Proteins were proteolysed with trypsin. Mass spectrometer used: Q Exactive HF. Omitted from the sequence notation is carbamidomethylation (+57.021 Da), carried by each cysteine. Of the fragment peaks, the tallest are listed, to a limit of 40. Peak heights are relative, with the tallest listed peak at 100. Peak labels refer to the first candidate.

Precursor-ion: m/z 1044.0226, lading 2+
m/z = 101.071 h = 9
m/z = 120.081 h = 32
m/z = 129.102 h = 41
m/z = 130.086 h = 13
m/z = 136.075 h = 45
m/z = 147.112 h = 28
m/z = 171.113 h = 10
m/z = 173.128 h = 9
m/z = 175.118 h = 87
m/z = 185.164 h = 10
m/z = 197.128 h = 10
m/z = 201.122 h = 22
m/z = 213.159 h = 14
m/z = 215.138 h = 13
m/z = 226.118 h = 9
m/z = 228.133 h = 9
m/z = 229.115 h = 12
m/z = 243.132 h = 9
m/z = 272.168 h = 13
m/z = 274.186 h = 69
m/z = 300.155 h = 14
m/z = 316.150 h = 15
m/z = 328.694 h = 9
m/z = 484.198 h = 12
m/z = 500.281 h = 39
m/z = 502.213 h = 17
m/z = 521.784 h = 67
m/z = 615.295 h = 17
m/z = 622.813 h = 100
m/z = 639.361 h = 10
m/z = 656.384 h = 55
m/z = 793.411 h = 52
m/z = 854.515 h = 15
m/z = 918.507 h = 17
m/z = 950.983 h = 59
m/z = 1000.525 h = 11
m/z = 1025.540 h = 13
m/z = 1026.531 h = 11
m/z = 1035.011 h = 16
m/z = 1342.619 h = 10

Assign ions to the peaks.
622.813 y11++; 175.118 y1+; 274.186 y2+; 521.784 y9++; 950.983 y17++; 656.384 y5+; 793.411 y14++; 500.281 y4+; 201.122 internal-IS; 502.213 b5+; 615.295 b6+; 1035.011 parent-H2O++; 316.150 internal-DIS; 300.155 b3+; 1025.540 y9-NH3+; 484.198 b5-H2O+; 229.115 internal-DI; 639.361 y5-NH3+; 1342.619 y12-NH3+; 173.128 internal-IS-CO

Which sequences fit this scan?
ADISDLLDSDSLADRPEVR - 99%

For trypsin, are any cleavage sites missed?
Zero.

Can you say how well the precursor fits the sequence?
The mass error is +6.1 ppm, as the calculated m/z is 1044.0162.